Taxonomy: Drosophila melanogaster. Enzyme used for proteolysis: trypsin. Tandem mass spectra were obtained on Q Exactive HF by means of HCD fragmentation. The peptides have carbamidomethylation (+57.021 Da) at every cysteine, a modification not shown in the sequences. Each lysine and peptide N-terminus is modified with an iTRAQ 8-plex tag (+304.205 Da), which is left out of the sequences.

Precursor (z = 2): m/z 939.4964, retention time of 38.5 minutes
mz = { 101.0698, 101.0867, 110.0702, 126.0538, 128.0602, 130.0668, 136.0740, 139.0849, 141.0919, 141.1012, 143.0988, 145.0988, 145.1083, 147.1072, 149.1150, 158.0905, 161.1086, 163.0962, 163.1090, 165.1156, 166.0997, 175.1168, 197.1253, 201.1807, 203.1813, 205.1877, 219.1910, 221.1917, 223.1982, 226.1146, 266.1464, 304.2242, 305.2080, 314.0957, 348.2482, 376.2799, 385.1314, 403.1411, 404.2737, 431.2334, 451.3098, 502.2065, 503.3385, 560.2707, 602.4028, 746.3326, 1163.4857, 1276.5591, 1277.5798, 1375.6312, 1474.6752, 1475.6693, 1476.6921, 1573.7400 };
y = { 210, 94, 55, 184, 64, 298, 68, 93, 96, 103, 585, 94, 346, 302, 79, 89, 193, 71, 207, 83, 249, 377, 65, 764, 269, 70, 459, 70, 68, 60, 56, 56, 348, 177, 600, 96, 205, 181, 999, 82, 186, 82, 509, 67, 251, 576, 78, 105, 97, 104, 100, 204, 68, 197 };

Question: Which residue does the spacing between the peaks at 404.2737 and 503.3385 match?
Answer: The gap amounts to 99.0648; the matching residue is valine (V) at residue mass 99.0684.

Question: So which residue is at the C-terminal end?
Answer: Residue: arginine (R).

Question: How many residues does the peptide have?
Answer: The peptide has 14 residues.

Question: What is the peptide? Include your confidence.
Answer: VVVLTNSDGEEQQR [0.99]

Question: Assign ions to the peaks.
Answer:
404.2737	b(1)
746.3326	y(6)
503.3385	b(2)
175.1168	y(1)
305.2080	cleaved tag
602.4028	b(3)
101.0698	Q immonium
1276.5591	y(11)
1375.6312	y(12)
1474.6752	y(13)
376.2799	a(1)
158.0905	y(1)-NH3
431.2334	y(3)
1163.4857	y(10)
560.2707	y(4)

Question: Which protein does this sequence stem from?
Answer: E1 ubiquitin-activating enzyme (Uba1, Q8T0L3), residues 306 to 319.